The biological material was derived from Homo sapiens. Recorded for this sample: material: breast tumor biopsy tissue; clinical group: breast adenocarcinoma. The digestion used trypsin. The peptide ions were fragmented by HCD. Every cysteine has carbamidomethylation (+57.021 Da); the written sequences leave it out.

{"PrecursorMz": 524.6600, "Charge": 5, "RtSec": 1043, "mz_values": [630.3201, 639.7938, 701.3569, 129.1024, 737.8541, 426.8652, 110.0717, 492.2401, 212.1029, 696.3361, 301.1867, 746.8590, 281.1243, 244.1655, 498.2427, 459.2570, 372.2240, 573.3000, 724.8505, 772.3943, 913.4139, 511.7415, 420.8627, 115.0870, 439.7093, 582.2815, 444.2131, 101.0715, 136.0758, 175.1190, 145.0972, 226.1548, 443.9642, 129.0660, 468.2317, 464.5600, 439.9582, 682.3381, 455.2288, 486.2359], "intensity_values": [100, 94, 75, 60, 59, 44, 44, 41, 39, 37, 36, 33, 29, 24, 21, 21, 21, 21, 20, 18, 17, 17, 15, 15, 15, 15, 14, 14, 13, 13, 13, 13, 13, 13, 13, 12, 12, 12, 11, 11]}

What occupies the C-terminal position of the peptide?
Lysine, K.

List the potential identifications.
SRSHTSEGAHLDITPNSGAAGNSAGPK
Posterior probability: 0.90

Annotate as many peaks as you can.
y2 244.17 | y3 301.19 | y4 372.22 | y5 459.26 | y6 573.30 | y7 630.32 | y8 701.36 | y9 772.39 | b4 468.23 | b9 913.41 | b11++ 582.28 | b12++ 639.79 | b12+++ 426.87 | b13++ 696.34 | b13+++ 464.56 | b14++ 746.86 | b14+++ 498.24 | y1-H2O 129.10 | y2-H2O 226.15 | b14-H2O++ 737.85 | internal GA-CO 101.07 | internal GA 129.07 | internal PN 212.10 | imm H 110.07